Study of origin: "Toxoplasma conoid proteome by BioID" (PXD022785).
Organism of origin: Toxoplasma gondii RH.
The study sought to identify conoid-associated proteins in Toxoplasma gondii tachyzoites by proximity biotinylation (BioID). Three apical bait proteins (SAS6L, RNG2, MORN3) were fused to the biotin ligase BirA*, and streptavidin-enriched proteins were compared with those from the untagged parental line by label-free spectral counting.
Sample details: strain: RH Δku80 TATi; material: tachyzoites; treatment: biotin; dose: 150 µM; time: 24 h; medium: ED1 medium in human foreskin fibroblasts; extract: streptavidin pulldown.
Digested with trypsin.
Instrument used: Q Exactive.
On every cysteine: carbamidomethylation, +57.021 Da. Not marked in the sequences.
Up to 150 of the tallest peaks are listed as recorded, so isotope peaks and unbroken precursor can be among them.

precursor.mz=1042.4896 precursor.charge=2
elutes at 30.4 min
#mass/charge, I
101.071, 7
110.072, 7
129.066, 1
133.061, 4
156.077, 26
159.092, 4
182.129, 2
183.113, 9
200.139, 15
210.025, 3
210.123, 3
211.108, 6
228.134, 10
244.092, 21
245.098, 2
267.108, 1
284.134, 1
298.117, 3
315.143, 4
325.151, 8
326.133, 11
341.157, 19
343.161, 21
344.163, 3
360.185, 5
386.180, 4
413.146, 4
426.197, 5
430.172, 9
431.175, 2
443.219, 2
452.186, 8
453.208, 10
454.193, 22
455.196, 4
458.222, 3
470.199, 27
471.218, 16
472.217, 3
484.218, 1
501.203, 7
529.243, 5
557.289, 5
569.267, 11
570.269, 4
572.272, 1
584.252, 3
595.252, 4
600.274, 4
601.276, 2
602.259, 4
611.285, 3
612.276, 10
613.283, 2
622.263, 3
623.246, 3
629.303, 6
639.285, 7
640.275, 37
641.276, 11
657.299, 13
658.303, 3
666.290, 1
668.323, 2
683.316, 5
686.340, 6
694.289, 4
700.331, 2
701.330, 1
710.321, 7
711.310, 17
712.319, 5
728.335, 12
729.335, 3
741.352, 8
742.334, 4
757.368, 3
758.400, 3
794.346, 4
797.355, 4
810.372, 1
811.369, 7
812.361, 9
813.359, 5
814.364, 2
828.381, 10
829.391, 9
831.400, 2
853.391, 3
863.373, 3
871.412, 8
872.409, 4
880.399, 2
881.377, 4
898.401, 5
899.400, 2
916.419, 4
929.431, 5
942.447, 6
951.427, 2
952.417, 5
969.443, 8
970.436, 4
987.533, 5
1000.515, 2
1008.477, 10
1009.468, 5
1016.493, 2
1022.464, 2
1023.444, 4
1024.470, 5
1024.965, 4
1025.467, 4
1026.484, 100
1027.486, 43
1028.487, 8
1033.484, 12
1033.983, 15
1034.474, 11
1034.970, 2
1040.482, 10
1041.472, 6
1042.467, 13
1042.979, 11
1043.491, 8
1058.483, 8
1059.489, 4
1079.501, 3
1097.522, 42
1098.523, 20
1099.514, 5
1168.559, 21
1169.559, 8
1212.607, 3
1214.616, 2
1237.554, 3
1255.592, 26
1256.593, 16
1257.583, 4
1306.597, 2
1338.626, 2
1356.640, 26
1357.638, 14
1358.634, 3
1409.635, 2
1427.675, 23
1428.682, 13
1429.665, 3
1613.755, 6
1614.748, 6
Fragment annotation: [(101.07, "a1"), (110.07, "imm H"), (156.08, "y1"), (159.09, "imm W"), (200.14, "a2"), (210.12, "b2-18"), (211.11, "b2-17"), (228.13, "b2"), (244.09, "internal DQ"), (245.10, "internal DQ 13C"), (267.11, "y2-17"), (284.13, "y2"), (315.14, "internal QW"), (325.15, "b3-18"), (326.13, "b3-17"), (341.16, "y3"), (343.16, "b3"), (344.16, "b3 13C"), (386.18, "internal QWA"), (430.17, "internal DQW"), (431.18, "internal DQW 13C"), (452.19, "y4-18"), (453.21, "b4-18"), (454.19, "b4-17"), (455.20, "b4-17 13C"), (458.22, "internal PTSTA"), (470.20, "y4"), (471.22, "b4"), (472.22, "b4 13C"), (529.24, "internal VDQW"), (557.29, "internal PTSTAV"), (569.27, "y5"), (570.27, "y5 13C"), (629.30, "a5"), (639.29, "b5-18"), (640.28, "b5-17"), (641.28, "b5-17 13C"), (657.30, "b5"), (658.30, "b5 13C"), (710.32, "b6-18"), (711.31, "b6-17"), (712.32, "b6-17 13C"), (728.34, "b6"), (729.34, "b6 13C"), (741.35, "y7"), (810.37, "y8-18"), (811.37, "b7-18"), (812.36, "b7-17"), (813.36, "b7-17 13C"), (814.36, "b7-17 13C2"), (828.38, "y8"), (829.39, "y8 13C"), (871.41, "y17^2+"), (898.40, "b8-18"), (899.40, "b8-18 13C"), (916.42, "b8"), (929.43, "y9"), (969.44, "b9-18"), (1008.48, "y10-18"), (1026.48, "y10"), (1027.49, "y10 13C"), (1028.49, "y10 13C2"), (1033.48, "p-18^2+"), (1033.98, "p-18^2+ 13C"), (1040.48, "b10-18"), (1058.48, "b10"), (1059.49, "b10 13C"), (1079.50, "y11-18"), (1097.52, "y11"), (1098.52, "y11 13C"), (1168.56, "y12"), (1169.56, "y12 13C"), (1255.59, "y13"), (1256.59, "y13 13C"), (1338.63, "y14-18"), (1356.64, "y14"), (1357.64, "y14 13C"), (1358.63, "y14 13C2"), (1427.68, "y15"), (1428.68, "y15 13C"), (1613.76, "y16"), (1614.75, "y16 13C")]
Match: QVDQWATSAAPTSTAVEGQH (prob. 0.99)
Chemical formula: C88H134N26O33
Theoretical neutral mass: 2082.9607 Da
Precursor error: +1.9 ppm
Intensity explained: 78%
Organism: Toxoplasma gondii
Precursor neutral mass: 2082.965 Da
Residues the ladder does not order: Q1-V2, T14-A15